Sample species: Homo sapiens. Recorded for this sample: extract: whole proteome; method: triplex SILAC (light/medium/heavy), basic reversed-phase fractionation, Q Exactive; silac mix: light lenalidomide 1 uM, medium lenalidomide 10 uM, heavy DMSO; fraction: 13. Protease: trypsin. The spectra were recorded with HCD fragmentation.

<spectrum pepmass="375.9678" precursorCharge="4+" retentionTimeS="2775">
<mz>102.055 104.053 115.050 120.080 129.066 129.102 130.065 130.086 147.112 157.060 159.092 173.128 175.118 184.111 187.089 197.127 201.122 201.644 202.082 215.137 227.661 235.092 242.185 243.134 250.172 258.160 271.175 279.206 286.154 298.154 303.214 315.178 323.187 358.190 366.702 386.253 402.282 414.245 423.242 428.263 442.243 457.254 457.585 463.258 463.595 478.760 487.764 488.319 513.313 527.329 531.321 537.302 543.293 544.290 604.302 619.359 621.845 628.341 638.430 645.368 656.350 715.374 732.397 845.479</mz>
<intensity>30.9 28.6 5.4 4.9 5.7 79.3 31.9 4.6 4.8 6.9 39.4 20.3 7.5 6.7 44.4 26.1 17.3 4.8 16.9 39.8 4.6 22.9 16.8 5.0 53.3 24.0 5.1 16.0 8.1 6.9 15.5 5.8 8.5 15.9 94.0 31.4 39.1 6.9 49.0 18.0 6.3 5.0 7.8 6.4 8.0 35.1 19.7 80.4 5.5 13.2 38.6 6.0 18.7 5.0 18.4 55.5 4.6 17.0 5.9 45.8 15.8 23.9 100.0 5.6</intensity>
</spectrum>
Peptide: LKWVEISNEVRK, 99%
PTMs: none | Molecular formula: C68H113N19O19 | Error: -2.6 ppm | Intensity explained: 64% | Bonds covered: 11 of 11 | Taxon: Homo sapiens | Stretches of unproven order: none
Explained peaks: immonium E = 102.055 | y1-18 = 129.102 | y1-17 = 130.086 | y1 = 147.112 | immonium W = 159.092 | IS-28 internal = 173.128 | IS internal = 201.122 | y3^2+ = 201.644 | SN internal = 202.082 | EI-28 internal = 215.137 | b2 = 242.185 | EI internal = 243.134 | WV-28 internal = 258.160 | WV internal = 286.154 | y2 = 303.214 | KW internal = 315.178 | y5^2+ = 323.187 | y6-17^2+ = 358.190 | y6^2+ = 366.702 | y3 = 402.282 | y7-18^2+ = 414.245 | y7^2+ = 423.242 | b3 = 428.263 | y11^3+ = 463.258 | y11^3+ M+1 = 463.595 | y8-18^2+ = 478.760 | y8^2+ = 487.764 | y4-18 = 513.313 | b4 = 527.329 | y4 = 531.321 | y9^2+ = 537.302 | KWVE internal = 543.293 | y5-17 = 628.341 | y5 = 645.368 | y6-17 = 715.374 | y6 = 732.397 | y7 = 845.479